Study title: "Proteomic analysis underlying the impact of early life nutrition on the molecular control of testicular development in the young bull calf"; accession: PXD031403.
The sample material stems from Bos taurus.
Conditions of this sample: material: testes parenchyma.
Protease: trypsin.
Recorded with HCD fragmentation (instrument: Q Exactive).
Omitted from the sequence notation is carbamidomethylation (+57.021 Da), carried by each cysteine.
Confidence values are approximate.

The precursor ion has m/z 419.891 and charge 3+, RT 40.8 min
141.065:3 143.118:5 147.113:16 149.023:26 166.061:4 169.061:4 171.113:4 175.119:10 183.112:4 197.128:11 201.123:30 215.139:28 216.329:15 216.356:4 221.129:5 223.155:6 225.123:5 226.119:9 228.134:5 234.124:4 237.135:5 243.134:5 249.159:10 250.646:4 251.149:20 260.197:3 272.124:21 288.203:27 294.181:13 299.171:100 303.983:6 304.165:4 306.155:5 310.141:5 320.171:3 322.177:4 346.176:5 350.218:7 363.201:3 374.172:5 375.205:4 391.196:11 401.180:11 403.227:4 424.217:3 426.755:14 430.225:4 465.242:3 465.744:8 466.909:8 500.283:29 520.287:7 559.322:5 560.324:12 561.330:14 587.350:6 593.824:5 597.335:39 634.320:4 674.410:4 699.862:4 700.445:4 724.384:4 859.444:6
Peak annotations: 147.113 y1 +K, 424.217 y3 +NY, 859.444 y7, 430.225 y7++, 465.744 y8++ +A, 201.123 a2
Putative peptide: DIVAGIQHNYK
Conf.: 0.90
Mods: none | Chemical formula: C56H88N16O17 | Monoisotopic mass: 1256.6513 Da | Source protein: 5'-nucleotidase domain-containing protein 1 (NT5DC1, Q2TBU5) | Order taken from the database: D1-V3, G5-H8, N9-Y10